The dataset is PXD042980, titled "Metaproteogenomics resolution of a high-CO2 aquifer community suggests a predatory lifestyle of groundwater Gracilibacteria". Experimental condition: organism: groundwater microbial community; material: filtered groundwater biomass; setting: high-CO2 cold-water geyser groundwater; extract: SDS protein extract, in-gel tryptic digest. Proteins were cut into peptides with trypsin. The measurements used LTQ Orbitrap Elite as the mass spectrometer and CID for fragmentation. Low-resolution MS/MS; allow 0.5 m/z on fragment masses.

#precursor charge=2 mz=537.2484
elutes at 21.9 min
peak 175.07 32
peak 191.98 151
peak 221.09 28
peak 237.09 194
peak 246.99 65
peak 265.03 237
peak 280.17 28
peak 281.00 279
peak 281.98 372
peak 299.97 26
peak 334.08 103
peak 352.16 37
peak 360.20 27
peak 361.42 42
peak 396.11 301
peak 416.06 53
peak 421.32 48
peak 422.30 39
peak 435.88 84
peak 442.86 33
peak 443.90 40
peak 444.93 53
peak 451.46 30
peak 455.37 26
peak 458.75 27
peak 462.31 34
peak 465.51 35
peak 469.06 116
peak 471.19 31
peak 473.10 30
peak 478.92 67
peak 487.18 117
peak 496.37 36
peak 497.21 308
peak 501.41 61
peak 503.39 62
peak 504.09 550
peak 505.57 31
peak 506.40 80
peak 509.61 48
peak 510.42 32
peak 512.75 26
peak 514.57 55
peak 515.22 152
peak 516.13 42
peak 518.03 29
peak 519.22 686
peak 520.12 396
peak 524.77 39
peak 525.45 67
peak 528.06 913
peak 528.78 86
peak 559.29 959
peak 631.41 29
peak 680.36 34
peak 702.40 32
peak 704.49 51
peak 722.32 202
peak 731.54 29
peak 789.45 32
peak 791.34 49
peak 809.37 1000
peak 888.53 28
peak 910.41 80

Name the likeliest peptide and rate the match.
  YTSYPTADR (0.99)

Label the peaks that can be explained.
175.07 y1, 237.09 a2, 265.03 b2, 280.17 y5(2+), 334.08 b3-H2O, 352.16 b3, 462.31 y4, 487.18 a4, 497.21 b4-H2O, 515.22 b4, 516.13 b4+i, 528.06 precursor-H2O(2+), 559.29 y5, 722.32 y6, 791.34 y7-H2O, 809.37 y7, 910.41 y8

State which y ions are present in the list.
y1, y4, y5, y6, y7 and y8.